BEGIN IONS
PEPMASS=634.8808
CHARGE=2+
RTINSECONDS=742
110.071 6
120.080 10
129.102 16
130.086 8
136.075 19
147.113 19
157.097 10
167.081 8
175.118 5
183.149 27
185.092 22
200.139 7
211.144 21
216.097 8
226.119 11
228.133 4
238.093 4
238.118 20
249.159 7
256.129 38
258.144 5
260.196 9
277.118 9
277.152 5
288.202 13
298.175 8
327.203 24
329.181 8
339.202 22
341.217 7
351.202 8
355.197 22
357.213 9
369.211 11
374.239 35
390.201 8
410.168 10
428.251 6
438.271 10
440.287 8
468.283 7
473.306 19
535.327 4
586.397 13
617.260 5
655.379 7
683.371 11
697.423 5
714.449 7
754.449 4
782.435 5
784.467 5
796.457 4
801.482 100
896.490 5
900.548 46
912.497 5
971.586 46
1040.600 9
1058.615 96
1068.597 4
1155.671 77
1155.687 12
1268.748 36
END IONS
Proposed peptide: LPSAVSQLVNLK
Reliability: secure
PTMs: none
Chemical formula: C57H101N15O17
Monoisotopic mass: 1267.7500 Da
Precursor error: -2.3 ppm
Cleavages seen: 11 of 11
Measured neutral mass: 1267.747 Da
Identified fragments:
147.113 y1
260.196 y2
374.239 y3
473.306 y4
586.397 y5
714.449 y6
801.482 y7
900.548 y8
971.586 y9
1058.615 y10
1155.671 y11
211.144 b2
298.175 b3
369.211 b4
468.283 b5
683.371 b7
796.457 b8
129.102 y1-H2O
130.086 y1-NH3
357.213 y3-NH3
697.423 y6-NH3
1040.600 y10-H2O
351.202 b4-H2O
183.149 a2
341.217 a4
440.287 a5
655.379 a7
1268.748 p
157.097 internal PS-CO
167.081 internal PS-H2O
185.092 internal PS
200.139 internal NL-CO
216.097 internal SQ
228.133 internal NL
238.118 internal PSA-H2O
256.129 internal PSA
258.144 internal SAV
327.203 internal LVN
329.181 internal SQL
355.197 internal PSAV
428.251 internal VSQL

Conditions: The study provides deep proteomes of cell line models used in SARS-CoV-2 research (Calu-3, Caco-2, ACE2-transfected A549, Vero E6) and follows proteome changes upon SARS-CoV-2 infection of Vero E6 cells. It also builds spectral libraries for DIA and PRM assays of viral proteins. Experimental condition: material: cells. The peptides come from proteins digested with trypsin. The experiment used Orbitrap Fusion Lumos as its mass spectrometer.